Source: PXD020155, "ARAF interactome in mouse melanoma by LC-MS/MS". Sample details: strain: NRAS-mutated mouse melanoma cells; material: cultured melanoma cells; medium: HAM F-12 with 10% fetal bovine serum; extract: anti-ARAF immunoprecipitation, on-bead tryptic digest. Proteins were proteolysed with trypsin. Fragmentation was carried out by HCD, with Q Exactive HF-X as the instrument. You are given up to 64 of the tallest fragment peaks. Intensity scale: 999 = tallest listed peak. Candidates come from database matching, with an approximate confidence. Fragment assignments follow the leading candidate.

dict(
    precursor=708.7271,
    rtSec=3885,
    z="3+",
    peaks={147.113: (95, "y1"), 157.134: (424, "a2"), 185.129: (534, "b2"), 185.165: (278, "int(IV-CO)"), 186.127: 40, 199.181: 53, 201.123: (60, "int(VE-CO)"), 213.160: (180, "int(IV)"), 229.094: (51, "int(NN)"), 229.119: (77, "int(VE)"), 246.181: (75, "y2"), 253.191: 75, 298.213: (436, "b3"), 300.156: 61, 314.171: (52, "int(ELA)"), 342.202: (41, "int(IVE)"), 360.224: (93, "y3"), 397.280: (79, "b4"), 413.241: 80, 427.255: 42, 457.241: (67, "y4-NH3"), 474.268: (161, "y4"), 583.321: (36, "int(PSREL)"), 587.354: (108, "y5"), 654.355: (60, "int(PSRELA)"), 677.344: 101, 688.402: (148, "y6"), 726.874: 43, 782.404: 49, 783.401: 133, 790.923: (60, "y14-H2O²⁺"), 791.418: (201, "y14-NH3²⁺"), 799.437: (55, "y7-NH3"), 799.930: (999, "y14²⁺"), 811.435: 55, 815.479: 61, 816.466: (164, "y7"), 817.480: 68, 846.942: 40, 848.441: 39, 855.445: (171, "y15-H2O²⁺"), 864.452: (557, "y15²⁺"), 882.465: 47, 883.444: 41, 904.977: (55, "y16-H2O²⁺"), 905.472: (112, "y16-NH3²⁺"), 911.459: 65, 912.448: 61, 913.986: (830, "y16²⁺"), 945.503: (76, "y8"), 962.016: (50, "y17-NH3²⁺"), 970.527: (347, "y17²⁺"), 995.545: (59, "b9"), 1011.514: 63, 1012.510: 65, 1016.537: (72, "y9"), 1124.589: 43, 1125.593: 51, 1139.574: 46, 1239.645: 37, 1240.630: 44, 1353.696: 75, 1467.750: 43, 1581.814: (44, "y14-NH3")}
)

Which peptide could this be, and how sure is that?
ALIVEPSRELAEQTLNNVK (0.99)

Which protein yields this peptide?
ATP-dependent RNA helicase DDX1 (Ddx1, Q91VR5), residues 289 to 307.

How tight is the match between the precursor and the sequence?
Expected m/z 708.7268; deviation +0.4 ppm.